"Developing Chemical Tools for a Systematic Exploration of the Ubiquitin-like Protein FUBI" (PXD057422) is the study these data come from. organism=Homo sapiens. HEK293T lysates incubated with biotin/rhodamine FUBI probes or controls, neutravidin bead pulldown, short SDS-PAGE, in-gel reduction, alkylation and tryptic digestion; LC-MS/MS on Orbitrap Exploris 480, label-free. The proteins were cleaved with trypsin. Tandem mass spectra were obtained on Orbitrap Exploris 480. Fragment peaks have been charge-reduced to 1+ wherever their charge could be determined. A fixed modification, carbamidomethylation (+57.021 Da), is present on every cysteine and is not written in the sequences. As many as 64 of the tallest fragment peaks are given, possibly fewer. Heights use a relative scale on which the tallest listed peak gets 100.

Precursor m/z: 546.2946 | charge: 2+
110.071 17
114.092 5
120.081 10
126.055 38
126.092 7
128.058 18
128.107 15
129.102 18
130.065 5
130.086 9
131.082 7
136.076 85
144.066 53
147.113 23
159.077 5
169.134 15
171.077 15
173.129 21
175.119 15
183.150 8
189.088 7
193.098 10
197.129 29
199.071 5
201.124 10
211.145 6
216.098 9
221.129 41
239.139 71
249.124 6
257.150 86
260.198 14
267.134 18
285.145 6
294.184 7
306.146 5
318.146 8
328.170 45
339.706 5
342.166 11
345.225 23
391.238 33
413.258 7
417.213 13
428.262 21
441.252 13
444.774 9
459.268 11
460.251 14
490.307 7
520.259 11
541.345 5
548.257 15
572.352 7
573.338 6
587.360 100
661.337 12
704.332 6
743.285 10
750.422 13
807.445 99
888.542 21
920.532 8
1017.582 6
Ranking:
  [Acetyl]-EIGYPVMIK (prob. 80%)
Peaks accounted for:
mz,ion
147.113,y1+
260.198,y2+
391.238,y3+
490.307,y4+
587.360,y5+
294.184,y5++
750.422,y6+
807.445,y7+
920.532,y8+
285.145,b2+
342.166,b3+
129.102,y1-H2O+
130.086,y1-NH3+
267.134,b2-H2O+
144.066,a1+
257.150,a2+
169.134,internal PV-CO
197.129,internal PV
318.146,internal GYP
328.170,internal PVM
417.213,internal GYPV
441.252,internal PVMI
136.076,imm(Y)